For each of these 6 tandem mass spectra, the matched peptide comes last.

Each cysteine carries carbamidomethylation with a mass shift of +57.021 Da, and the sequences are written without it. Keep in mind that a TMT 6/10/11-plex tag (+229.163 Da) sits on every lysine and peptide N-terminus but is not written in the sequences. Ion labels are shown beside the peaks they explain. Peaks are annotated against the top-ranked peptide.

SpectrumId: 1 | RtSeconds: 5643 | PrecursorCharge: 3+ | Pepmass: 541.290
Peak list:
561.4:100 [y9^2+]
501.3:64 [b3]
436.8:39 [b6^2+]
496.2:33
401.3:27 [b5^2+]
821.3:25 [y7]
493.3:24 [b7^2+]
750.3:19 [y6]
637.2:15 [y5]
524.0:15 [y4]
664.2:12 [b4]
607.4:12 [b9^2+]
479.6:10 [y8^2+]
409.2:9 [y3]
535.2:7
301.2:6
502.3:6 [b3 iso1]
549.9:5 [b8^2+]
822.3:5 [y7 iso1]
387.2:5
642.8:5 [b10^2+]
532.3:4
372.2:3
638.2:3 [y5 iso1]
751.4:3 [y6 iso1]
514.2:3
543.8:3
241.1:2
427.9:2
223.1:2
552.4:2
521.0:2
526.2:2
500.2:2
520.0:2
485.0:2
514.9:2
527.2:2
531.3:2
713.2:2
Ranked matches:
1. GVDYHALLDAYR (0.99)
Modified residues: only the fixed ones; Elemental formula: C71[13C]4H113N18[15N]O21; Monoisotopic mass: 1620.8463 Da; Matched intensity: 81%; Observed mass: 1620.848 Da

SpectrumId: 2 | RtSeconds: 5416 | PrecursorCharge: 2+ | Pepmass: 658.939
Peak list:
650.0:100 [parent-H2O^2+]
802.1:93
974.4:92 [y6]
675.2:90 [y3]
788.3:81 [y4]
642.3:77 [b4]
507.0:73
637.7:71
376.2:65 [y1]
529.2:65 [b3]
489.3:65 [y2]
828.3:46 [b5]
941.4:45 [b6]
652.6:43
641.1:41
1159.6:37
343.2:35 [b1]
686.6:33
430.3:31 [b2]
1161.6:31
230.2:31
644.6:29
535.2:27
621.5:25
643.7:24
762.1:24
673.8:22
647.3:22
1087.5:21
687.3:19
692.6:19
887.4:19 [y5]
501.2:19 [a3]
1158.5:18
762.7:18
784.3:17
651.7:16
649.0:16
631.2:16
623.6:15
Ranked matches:
1. LSVLWLK (0.99)
Modified residues: only the fixed ones; Elemental formula: C59[13C]8H111N11[15N]2O13; Monoisotopic mass: 1315.8633 Da; Matched intensity: 51%; Observed mass: 1315.863 Da

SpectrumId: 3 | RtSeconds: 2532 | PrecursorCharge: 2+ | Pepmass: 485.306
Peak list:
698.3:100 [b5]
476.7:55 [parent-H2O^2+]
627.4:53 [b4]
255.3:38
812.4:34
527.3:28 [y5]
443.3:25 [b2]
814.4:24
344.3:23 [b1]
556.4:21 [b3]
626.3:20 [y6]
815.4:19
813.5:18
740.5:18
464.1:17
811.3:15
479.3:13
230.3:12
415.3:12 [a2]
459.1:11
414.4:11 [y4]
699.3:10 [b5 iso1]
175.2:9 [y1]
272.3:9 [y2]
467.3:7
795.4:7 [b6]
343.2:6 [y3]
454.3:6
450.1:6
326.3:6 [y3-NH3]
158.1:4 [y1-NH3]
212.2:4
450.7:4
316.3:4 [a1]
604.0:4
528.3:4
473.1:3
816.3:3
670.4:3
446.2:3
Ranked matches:
1. NVLAAPR (0.99)
Modified residues: only the fixed ones; Elemental formula: C40[13C]4H77N12[15N]O11; Monoisotopic mass: 968.5970 Da; Matched intensity: 60%; Observed mass: 968.597 Da

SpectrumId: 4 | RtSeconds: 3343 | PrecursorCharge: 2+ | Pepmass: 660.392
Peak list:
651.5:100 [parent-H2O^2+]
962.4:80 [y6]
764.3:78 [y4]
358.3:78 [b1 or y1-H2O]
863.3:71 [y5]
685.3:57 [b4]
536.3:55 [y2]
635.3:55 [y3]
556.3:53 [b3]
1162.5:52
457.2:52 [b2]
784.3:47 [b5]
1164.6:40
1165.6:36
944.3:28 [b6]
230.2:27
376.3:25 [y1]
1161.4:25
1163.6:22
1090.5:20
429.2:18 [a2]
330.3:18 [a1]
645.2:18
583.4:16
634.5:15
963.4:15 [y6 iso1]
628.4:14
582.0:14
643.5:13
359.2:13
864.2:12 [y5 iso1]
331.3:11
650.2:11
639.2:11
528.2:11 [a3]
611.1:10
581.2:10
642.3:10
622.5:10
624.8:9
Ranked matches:
1. QVVEVCK (0.99)
Modified residues: only the fixed ones; Elemental formula: C52[13C]8H104N12[15N]2O16S; Monoisotopic mass: 1318.7685 Da; Matched intensity: 68%; Observed mass: 1318.769 Da

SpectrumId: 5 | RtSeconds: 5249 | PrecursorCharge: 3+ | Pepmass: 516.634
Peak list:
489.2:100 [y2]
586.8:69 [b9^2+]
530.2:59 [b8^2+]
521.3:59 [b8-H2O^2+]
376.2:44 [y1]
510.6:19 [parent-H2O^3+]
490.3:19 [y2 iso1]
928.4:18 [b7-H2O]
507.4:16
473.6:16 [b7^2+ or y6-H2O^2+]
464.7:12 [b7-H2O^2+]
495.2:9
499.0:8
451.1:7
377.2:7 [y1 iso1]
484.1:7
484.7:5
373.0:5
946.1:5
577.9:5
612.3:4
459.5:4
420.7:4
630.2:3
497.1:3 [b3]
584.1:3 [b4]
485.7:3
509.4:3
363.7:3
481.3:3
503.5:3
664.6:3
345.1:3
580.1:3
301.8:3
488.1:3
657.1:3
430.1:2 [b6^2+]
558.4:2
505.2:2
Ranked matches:
1. GPLSCDSILK (0.99)
Modified residues: only the fixed ones; Elemental formula: C62[13C]8H120N14[15N]2O20S; Monoisotopic mass: 1546.8795 Da; Matched intensity: 79%; Observed mass: 1546.880 Da

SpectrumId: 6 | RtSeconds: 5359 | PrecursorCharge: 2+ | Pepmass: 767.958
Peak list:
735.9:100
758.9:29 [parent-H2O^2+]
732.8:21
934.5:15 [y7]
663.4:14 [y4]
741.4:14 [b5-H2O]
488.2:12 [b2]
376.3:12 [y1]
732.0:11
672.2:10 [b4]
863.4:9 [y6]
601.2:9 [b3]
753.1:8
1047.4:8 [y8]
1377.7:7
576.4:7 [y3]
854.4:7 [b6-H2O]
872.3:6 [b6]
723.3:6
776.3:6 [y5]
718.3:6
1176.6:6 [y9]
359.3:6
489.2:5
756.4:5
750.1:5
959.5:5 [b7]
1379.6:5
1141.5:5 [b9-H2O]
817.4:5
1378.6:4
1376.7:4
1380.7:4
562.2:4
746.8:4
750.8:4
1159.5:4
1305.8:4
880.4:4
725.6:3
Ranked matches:
1. EEIASISSLK (0.99)
Modified residues: only the fixed ones; Elemental formula: C62[13C]8H121N13[15N]2O22; Monoisotopic mass: 1533.9020 Da; Matched intensity: 43%; Observed mass: 1533.901 Da

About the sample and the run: Sample organism: Mus musculus. The digesting enzyme was trypsin. Fragmentation: CID. The fragment scans are low resolution (about ±0.5 m/z).